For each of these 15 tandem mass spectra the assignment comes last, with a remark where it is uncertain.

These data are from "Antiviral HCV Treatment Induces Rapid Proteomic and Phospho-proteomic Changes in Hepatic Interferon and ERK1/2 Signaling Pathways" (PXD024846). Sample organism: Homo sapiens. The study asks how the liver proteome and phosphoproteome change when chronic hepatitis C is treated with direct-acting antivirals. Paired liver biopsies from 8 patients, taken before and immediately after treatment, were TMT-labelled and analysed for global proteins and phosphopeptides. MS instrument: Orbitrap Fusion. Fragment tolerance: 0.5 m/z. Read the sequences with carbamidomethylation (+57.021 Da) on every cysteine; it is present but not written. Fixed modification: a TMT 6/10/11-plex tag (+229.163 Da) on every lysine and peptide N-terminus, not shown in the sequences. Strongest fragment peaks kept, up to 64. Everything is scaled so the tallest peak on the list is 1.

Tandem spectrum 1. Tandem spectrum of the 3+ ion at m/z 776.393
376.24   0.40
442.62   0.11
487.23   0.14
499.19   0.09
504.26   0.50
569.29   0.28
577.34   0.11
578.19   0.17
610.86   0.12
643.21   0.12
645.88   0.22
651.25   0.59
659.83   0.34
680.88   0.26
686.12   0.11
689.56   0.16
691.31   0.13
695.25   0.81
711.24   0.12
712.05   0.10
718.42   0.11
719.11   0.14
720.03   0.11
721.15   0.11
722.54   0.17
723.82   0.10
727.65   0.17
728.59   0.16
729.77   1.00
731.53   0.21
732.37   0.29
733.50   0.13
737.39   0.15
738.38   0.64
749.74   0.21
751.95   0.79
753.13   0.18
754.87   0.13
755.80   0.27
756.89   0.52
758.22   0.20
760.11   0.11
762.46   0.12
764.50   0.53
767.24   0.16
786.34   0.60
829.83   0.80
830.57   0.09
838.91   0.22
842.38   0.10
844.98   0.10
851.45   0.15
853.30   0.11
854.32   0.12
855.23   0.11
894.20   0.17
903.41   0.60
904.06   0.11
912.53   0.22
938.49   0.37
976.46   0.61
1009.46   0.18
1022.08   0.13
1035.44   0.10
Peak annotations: 376.24 -> y1, 504.26 -> y2, 651.25 -> y3, 738.38 -> y4, 851.45 -> y5, 938.49 -> y6, 1009.46 -> y7, 722.54 -> y11++, 442.62 -> b5++, 499.19 -> b6++, 578.19 -> b8++, 659.83 -> b9++, 695.25 -> b10++, 838.91 -> b13++, 912.53 -> b14++, 976.46 -> b15++, 487.23 -> y2-NH3, 610.86 -> b9-H3PO4++, 729.77 -> b11-H2O++, 829.83 -> b13-H2O++, 903.41 -> b14-H2O++, 786.34 -> b5-H3PO4 or b12-H2O++
First choice: RS[+79.9663]SEDLSAYASISFQK
Match probability: 0.45
Other candidates: RSS[+79.9663]EDLSAYASISFQK, probability 0.45; RSSEDLS[+79.9663]AYASISFQK, probability 0.10
These differ only in where the modification sits.

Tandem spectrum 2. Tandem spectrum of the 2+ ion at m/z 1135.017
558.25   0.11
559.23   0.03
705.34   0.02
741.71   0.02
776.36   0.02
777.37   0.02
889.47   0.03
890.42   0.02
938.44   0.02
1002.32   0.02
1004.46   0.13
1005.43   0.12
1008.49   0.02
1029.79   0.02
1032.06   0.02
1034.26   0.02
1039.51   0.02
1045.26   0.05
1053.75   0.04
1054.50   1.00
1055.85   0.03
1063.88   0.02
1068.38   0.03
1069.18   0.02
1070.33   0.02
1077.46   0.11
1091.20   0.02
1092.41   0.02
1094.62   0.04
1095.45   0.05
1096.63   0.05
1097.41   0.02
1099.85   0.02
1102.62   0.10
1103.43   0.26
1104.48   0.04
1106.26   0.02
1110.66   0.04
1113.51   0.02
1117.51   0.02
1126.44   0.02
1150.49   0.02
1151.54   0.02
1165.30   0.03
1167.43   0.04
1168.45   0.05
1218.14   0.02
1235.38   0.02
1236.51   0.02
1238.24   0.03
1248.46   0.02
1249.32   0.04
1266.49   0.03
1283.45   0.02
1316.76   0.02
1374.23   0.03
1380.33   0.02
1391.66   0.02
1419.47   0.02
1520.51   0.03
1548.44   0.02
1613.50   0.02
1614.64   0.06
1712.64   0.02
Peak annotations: none
First choice: unidentified

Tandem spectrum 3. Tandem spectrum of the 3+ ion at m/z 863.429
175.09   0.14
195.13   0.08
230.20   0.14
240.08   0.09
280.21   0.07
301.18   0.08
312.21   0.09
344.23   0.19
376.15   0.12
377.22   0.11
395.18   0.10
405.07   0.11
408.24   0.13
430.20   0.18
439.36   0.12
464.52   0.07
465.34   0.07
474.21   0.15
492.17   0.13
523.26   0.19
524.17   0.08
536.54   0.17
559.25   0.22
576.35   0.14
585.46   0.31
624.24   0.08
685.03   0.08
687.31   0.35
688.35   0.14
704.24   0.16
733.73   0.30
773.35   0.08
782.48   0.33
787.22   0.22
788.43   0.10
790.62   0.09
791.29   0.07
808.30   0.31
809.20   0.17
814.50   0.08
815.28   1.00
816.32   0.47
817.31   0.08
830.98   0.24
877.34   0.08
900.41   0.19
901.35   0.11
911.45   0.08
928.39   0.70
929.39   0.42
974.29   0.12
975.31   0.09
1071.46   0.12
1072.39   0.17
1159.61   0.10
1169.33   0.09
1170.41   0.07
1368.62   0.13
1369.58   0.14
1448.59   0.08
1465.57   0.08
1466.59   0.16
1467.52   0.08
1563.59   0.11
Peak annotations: 175.09 -> y1, 312.21 -> y2, 523.26 -> y4, 624.24 -> y5, 808.30 -> y7, 975.31 -> y8, 1072.39 -> y9, 1169.33 -> y10, 585.46 -> y10++, 1369.58 -> y12, 1466.59 -> y13, 733.73 -> y13++, 1563.59 -> y14, 782.48 -> y14++, 301.18 -> b1, 430.20 -> b2, 559.25 -> b3, 280.21 -> b3++, 687.31 -> b4, 344.23 -> b4++, 815.28 -> b5, 928.39 -> b6, 791.29 -> y7-NH3, 877.34 -> y8-H3PO4, 439.36 -> y8-H3PO4++, 576.35 -> y10-H2O++, 1368.62 -> y13-H3PO4, 1448.59 -> y13-H2O, 685.03 -> y13-H3PO4++, 773.35 -> y14-H2O++, 911.45 -> b6-NH3, 900.41 -> a6, 408.24 -> y3-H2O or b5++, 536.54 -> y10-H3PO4++ or y9++, 524.17 -> y4 iso1, 688.35 -> b4 iso1, 809.20 -> y7 iso1, 816.32 -> b5 iso1, 929.39 -> b6 iso1, 1170.41 -> y10 iso1, 1467.52 -> y13 iso1
First choice: AEEQQLPPPLSPPS[+79.9663]PSTPNHR
Match probability: 0.85
Other candidates: AEEQQLPPPLSPPSPS[+79.9663]TPNHR, probability 0.10
These differ only in where the modification sits.

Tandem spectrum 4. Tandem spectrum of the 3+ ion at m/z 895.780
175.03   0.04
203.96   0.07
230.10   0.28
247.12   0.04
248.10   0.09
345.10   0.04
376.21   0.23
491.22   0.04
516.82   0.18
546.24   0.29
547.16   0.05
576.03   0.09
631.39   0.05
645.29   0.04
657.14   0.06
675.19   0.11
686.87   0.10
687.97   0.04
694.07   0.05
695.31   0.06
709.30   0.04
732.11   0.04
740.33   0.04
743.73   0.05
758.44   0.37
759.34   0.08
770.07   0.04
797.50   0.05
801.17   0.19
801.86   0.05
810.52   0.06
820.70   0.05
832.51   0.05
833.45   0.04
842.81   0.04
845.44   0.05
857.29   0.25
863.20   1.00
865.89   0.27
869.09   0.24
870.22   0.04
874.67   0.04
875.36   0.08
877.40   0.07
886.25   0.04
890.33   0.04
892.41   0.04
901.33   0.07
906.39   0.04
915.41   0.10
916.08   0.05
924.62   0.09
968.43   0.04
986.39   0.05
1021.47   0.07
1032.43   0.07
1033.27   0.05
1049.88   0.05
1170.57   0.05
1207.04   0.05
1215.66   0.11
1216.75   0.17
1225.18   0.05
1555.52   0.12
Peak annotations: 376.21 -> y1, 546.24 -> y3, 758.44 -> y5, 857.29 -> y6, 986.39 -> y7, 345.10 -> b1, 576.03 -> b3, 675.19 -> b4, 1032.43 -> b5, 516.82 -> b5++, 645.29 -> b7++, 709.30 -> b8++, 740.33 -> y5-H2O, 968.43 -> y7-H2O, 1170.57 -> y9-H3PO4, 1555.52 -> y12-H3PO4, 657.14 -> b4-H2O, 743.73 -> b9-H3PO4++, 801.17 -> b10-H3PO4++, 865.89 -> b11-H3PO4++, 1021.47 -> b14-H3PO4++, 1049.88 -> b15-H3PO4++, 863.20 -> precursor-H3PO4+++, 547.16 -> y3 iso1, 759.34 -> y5 iso1, 1033.27 -> b5 iso1
First choice: DCAVKPCQS[+79.9663]DEVPDGIK
Match probability: 0.99
Other candidates: none in contention

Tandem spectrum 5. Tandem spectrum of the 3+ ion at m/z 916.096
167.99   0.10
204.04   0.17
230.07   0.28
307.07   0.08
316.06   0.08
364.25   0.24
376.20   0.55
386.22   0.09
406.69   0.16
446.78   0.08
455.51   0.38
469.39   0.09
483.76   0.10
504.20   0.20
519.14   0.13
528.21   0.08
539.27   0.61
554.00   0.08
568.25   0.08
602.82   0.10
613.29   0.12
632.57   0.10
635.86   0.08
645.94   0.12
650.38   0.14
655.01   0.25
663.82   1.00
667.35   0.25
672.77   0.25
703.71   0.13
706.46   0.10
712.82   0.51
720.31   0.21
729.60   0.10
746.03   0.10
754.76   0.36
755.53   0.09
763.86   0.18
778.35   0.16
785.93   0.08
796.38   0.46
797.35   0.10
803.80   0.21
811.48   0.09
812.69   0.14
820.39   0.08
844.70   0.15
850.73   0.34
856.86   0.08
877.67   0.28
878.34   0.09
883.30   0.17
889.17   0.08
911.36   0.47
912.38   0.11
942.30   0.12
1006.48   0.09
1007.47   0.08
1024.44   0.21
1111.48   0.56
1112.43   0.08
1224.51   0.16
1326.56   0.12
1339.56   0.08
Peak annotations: 376.20 -> y1, 539.27 -> y2, 667.35 -> y3, 796.38 -> y4, 911.36 -> y5, 1024.44 -> y6, 1111.48 -> y7, 1224.51 -> y8, 1339.56 -> y9, 386.22 -> b1, 778.35 -> y4-H2O, 1006.48 -> y6-H2O, 613.29 -> b4-H3PO4, 307.07 -> b4-H3PO4++, 364.25 -> b5-H3PO4++, 504.20 -> b7-H3PO4++, 568.25 -> b9-H3PO4++, 712.82 -> b12-H3PO4++, 912.38 -> y5 iso1, 1112.43 -> y7 iso1
First choice: RTGS[+79.9663]NIS[+79.9663]GASSDISLDEQYK
Match probability: 0.65
Other candidates: RT[+79.9663]GSNIS[+79.9663]GASSDISLDEQYK, probability 0.25
These differ only in where the modification sits.

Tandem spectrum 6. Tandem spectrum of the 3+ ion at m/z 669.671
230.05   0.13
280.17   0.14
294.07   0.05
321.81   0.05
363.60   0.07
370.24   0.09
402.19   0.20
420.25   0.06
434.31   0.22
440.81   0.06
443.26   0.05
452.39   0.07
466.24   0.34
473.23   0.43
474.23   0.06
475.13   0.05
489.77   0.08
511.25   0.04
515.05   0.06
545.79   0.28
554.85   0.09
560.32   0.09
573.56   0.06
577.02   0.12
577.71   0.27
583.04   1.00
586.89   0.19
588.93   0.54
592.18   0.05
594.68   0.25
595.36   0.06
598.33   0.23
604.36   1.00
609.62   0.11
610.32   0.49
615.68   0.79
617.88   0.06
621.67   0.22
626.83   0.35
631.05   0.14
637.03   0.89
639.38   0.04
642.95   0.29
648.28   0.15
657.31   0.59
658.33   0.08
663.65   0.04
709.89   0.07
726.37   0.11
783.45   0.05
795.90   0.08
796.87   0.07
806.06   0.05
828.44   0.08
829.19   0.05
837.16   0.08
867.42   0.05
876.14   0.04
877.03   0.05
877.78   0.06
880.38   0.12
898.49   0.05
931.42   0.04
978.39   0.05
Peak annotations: 473.23 -> y2, 560.32 -> y3, 657.31 -> y4, 978.39 -> y7, 489.77 -> y7++, 639.38 -> y4-H2O, 726.37 -> y5-H3PO4, 783.45 -> y6-H3PO4, 440.81 -> y7-H3PO4++, 402.19 -> b3-H3PO4++, 931.42 -> b4-H3PO4, 466.24 -> b4-H3PO4++, 515.05 -> b5-H3PO4++, 554.85 -> b5-H2O++, 626.83 -> b7-H3PO4++, 637.03 -> precursor-H3PO4+++, 474.23 -> y2 iso1, 658.33 -> y4 iso1
First choice: KM[+15.9949]S[+79.9663]QPGS[+79.9663]PSPK
Match probability: 0.98
Other candidates: none in contention

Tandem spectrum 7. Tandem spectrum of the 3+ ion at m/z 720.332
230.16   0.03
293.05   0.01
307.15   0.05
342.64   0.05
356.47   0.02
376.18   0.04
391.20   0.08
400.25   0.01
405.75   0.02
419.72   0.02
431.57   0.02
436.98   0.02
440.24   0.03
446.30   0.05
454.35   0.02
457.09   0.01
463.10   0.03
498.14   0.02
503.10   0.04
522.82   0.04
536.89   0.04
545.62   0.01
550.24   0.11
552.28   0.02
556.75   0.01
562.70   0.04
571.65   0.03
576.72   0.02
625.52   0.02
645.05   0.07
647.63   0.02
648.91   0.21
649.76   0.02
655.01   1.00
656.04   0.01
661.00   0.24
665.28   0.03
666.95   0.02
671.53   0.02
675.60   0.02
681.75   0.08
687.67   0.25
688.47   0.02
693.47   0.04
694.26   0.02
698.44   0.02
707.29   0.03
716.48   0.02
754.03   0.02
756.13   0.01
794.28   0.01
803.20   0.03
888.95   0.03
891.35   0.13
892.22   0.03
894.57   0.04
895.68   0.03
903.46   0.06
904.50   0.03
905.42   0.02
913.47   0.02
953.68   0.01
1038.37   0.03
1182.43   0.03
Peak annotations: 376.18 -> y1, 463.10 -> y2, 550.24 -> y3, 665.28 -> y4, 891.35 -> y6, 1038.37 -> y7, 1182.43 -> y9, 405.75 -> b5++, 307.15 -> b4-H3PO4++, 440.24 -> b6-H3PO4++, 687.67 -> precursor-H3PO4+++
First choice: ASS[+79.9663]RVS[+79.9663]GSFPEDSSK
Match probability: 0.40
Other candidates: AS[+79.9663]SRVS[+79.9663]GSFPEDSSK, probability 0.30; ASS[+79.9663]RVSGS[+79.9663]FPEDSSK, probability 0.15; AS[+79.9663]SRVSGS[+79.9663]FPEDSSK, probability 0.10
These differ only in where the modification sits.

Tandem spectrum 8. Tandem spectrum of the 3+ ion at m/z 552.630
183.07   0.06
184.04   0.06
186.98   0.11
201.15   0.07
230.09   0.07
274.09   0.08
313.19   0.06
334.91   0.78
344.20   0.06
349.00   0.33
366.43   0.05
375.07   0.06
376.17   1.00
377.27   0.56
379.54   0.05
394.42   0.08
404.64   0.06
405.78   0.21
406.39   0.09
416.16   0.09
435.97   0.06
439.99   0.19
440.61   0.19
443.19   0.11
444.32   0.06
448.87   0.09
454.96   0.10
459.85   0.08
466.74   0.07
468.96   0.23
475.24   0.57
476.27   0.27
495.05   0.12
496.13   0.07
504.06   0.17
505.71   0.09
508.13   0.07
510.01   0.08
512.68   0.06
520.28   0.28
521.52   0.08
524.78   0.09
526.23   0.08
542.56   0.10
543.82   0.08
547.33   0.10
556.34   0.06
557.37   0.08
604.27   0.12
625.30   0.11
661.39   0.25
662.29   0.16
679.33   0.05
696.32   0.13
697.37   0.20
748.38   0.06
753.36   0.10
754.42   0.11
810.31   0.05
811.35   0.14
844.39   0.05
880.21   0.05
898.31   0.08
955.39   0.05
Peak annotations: 376.17 -> y1, 475.24 -> y2, 604.27 -> y3, 661.39 -> y4, 748.38 -> y5, 344.20 -> b1, 443.19 -> b2, 556.34 -> b3, 454.96 -> b7++, 844.39 -> y7-H2O, 625.30 -> b4-H3PO4, 696.32 -> b5-H3PO4, 753.36 -> b6-H3PO4, 810.31 -> b7-H3PO4, 405.78 -> b7-H3PO4++, 520.28 -> precursor-H3PO4+++
First choice: NVLS[+79.9663]AGGSGEVK
Match probability: 0.99
Other candidates: none in contention

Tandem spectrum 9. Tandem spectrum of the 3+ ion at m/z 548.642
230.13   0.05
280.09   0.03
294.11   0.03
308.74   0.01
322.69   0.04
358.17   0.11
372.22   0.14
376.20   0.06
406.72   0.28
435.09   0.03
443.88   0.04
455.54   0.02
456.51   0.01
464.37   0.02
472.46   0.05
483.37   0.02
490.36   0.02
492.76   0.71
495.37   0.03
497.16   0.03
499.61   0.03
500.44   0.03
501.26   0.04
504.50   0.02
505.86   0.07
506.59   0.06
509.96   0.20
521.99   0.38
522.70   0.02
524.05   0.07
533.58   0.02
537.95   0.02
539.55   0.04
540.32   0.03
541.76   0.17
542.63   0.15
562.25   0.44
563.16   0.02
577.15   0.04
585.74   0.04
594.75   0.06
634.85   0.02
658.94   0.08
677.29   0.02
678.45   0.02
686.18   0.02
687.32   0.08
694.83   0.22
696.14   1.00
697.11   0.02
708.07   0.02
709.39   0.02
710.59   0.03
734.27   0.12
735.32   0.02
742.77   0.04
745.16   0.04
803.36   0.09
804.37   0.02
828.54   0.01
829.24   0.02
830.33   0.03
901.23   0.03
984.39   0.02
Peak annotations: 376.20 -> y1, 562.25 -> y2, 734.27 -> y4, 901.23 -> y5, 372.22 -> b3++, 541.76 -> b6++, 634.85 -> b7++, 358.17 -> y1-H2O, 803.36 -> y5-H3PO4, 406.72 -> b4-H3PO4++, 492.76 -> b6-H3PO4++, 585.74 -> b7-H3PO4++, 563.16 -> y2 iso1, 735.32 -> y4 iso1, 804.37 -> y5-H3PO4 iso1
First choice: KGVS[+79.9663]GDWK
Match probability: 0.99
Other candidates: none in contention

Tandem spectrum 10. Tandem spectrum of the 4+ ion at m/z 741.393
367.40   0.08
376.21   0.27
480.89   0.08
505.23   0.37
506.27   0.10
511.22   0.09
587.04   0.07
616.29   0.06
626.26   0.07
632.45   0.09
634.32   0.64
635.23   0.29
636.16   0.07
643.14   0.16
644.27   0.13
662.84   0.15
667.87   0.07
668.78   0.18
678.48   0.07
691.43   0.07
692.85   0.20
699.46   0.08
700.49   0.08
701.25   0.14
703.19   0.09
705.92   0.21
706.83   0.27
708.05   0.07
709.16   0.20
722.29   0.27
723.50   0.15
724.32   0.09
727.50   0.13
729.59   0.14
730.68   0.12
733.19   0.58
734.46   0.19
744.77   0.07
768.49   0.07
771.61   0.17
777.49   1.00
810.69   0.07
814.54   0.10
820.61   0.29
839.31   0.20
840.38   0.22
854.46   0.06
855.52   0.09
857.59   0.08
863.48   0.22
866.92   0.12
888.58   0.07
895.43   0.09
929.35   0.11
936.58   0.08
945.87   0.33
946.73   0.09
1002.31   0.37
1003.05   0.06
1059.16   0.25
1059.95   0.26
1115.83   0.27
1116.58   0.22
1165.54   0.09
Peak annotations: none
First choice: none found

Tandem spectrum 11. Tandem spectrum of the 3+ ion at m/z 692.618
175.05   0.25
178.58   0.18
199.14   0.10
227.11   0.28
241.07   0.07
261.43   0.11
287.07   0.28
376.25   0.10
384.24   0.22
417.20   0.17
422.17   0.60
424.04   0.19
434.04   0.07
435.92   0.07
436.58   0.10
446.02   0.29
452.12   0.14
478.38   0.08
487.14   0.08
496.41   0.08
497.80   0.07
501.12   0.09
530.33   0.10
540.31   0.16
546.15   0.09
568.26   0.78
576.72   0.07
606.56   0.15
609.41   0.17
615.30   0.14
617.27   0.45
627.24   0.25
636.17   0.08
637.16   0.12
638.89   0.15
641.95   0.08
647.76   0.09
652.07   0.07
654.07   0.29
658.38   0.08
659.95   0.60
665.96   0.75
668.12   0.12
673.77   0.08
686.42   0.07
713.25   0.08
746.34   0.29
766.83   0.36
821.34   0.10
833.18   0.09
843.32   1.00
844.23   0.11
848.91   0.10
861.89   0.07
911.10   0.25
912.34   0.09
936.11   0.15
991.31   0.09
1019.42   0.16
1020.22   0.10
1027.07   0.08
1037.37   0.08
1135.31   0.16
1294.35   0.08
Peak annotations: 175.05 -> y1, 417.20 -> y3, 546.15 -> y4, 617.27 -> y5, 746.34 -> y6, 843.32 -> y7, 422.17 -> y7++, 487.14 -> y8++, 530.33 -> y9++, 384.24 -> b2, 241.07 -> b3++, 568.26 -> b4, 665.96 -> b10++, 1135.31 -> b9-H3PO4, 821.34 -> b13-H2O++, 540.31 -> a4, 287.07 -> b1 or y2-NH3, 659.95 -> precursor-H3PO4+++, 844.23 -> y7 iso1
First choice: GPPSS[+79.9663]S[+79.9663]DSEPEAELER
Match probability: 0.25
Other candidates: GPPS[+79.9663]SS[+79.9663]DSEPEAELER, probability 0.20; GPPS[+79.9663]SSDS[+79.9663]EPEAELER, probability 0.15; GPPSS[+79.9663]SDS[+79.9663]EPEAELER, probability 0.15
These differ only in where the modification sits.

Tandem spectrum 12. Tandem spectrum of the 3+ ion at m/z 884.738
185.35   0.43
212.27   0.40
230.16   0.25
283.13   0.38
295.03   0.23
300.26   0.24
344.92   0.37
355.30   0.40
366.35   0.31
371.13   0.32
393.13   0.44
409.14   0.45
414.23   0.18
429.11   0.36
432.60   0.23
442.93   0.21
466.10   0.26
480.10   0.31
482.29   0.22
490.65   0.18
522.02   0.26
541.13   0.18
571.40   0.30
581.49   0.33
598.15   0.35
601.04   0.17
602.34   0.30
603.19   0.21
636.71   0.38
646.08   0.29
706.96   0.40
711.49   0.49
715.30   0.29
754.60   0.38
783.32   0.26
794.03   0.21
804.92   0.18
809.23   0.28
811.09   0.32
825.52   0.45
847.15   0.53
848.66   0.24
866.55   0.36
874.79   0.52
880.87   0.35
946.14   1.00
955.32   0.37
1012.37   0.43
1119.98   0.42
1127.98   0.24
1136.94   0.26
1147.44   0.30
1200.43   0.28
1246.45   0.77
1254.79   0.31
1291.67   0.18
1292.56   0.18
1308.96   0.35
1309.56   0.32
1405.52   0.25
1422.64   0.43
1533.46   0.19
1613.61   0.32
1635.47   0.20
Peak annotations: 442.93 -> y3, 809.23 -> y7, 1309.56 -> y12, 825.52 -> y16++, 1147.44 -> y24++, 847.15 -> b7, 946.14 -> b8, 1246.45 -> b12, 541.13 -> y5-H3PO4, 598.15 -> y6-H3PO4, 955.32 -> y9-H3PO4, 1012.37 -> y10-H3PO4, 646.08 -> y12-H2O++, 804.92 -> y17-H3PO4++
First choice: EGGSETGVGEGGPAQGEDLGPVS[+79.9663]TR
Match probability: 0.65
Other candidates: EGGSETGVGEGGPAQGEDLGPVST[+79.9663]R, probability 0.35
These differ only in where the modification sits.

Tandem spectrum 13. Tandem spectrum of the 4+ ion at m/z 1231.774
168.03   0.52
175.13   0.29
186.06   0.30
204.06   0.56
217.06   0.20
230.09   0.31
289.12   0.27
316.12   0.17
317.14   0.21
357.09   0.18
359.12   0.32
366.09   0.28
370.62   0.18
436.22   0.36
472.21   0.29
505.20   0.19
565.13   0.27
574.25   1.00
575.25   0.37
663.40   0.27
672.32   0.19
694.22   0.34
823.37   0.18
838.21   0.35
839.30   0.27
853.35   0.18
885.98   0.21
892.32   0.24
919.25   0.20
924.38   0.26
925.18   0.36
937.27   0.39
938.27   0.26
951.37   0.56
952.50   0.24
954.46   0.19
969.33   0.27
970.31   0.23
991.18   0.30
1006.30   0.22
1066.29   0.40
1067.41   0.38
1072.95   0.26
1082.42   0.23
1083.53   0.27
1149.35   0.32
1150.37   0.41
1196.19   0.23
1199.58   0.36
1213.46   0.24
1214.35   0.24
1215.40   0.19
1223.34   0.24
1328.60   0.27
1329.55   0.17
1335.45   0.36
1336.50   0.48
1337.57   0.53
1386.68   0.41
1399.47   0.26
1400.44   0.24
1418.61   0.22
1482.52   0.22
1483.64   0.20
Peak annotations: 175.13 -> y1, 289.12 -> y2, 436.22 -> y3, 565.13 -> y4, 694.22 -> y5, 823.37 -> y6, 937.27 -> y7, 1066.29 -> y8, 1213.46 -> y9, 1399.47 -> y10, 317.14 -> b1, 505.20 -> b3, 672.32 -> b4, 969.33 -> b7, 1082.42 -> b8, 663.40 -> b10++, 1149.35 -> b19++, 919.25 -> y7-H2O, 574.25 -> b4-H3PO4, 838.21 -> b6-H2O, 1337.57 -> b23-H3PO4++, 1335.45 -> b33-H3PO4+++, 924.38 -> b23+++ or b24-H3PO4+++, 951.37 -> b7-H2O or y22+++, 575.25 -> b4-H3PO4 iso1, 938.27 -> y7 iso1, 1400.44 -> y10 iso1
First choice: SSTS[+79.9663]PSIINEDVIINGHSHEDDNPFAEYM[+15.9949]WM[+15.9949]ENEEEFNR
Match probability: 0.85
Other candidates: SS[+79.9663]TSPSIINEDVIINGHSHEDDNPFAEYM[+15.9949]WM[+15.9949]ENEEEFNR, probability 0.05
These differ only in where the modification sits.

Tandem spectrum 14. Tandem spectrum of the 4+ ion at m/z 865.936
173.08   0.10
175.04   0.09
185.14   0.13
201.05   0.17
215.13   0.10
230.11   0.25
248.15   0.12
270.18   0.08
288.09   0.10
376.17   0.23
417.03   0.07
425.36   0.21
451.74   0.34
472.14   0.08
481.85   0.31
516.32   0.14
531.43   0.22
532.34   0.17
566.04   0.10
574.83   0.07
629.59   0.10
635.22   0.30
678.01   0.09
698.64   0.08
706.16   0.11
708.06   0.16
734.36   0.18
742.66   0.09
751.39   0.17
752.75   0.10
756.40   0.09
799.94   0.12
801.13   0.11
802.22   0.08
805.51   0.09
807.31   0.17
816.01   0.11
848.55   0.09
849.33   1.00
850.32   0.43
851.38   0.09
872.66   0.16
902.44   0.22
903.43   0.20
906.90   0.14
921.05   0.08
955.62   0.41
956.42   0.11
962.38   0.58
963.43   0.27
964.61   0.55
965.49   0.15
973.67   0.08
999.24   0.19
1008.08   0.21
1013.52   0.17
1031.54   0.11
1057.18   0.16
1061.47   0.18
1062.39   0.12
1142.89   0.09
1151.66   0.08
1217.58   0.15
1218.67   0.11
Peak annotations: 376.17 -> y1, 805.51 -> y5, 902.44 -> y6, 451.74 -> y6++, 1031.54 -> y7, 516.32 -> y7++, 1013.52 -> y16++, 1057.18 -> y17++, 472.14 -> b2, 635.22 -> b3, 734.36 -> b4, 849.33 -> b5, 962.38 -> b6, 481.85 -> b6++, 1061.47 -> b7, 574.83 -> b8++, 751.39 -> y12-H3PO4++, 816.01 -> y13-H3PO4++, 1008.08 -> y17-H3PO4++, 1151.66 -> y20-H3PO4++, 1217.58 -> b9-H2O, 850.32 -> b5 iso1, 963.43 -> b6 iso1, 1062.39 -> b7 iso1, 1218.67 -> b9-H2O iso1
First choice: QNYVDLVSSLSPSLESSS[+79.9663]QVEPGTDRK
Match probability: 0.50
Other candidates: QNYVDLVSSLSPSLESS[+79.9663]SQVEPGTDRK, probability 0.30; QNYVDLVSSLSPSLES[+79.9663]SSQVEPGTDRK, probability 0.15; QNYVDLVSSLS[+79.9663]PSLESSSQVEPGTDRK, probability 0.05
These differ only in where the modification sits.

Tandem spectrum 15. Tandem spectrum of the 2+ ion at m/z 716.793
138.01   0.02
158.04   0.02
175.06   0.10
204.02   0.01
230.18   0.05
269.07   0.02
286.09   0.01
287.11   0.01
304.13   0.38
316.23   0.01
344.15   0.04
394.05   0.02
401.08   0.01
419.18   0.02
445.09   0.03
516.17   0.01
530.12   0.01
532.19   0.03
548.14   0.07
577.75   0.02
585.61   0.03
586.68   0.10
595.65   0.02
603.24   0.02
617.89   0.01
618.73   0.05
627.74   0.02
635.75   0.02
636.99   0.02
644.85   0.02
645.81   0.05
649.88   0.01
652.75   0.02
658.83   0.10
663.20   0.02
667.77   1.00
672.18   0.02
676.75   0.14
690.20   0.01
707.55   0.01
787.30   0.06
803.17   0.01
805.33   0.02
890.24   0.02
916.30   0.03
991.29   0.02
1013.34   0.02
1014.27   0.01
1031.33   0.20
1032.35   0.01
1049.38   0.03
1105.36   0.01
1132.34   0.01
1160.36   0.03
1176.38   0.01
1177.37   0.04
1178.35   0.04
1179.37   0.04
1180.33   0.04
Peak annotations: 175.06 -> y1, 304.13 -> y2, 419.18 -> y3, 548.14 -> y4, 344.15 -> b1, 445.09 -> b2, 532.19 -> b3, 803.17 -> y7-H3PO4, 890.24 -> y8-H3PO4, 991.29 -> y9-H3PO4, 672.18 -> b5-H3PO4, 787.30 -> b6-H3PO4, 916.30 -> b7-H3PO4, 1031.33 -> b8-H3PO4, 1160.36 -> b9-H3PO4, 667.77 -> precursor-H3PO4++, 1032.35 -> b8-H3PO4 iso1
First choice: NTSAS[+79.9663]DEDER
Match probability: 0.98
Other candidates: none in contention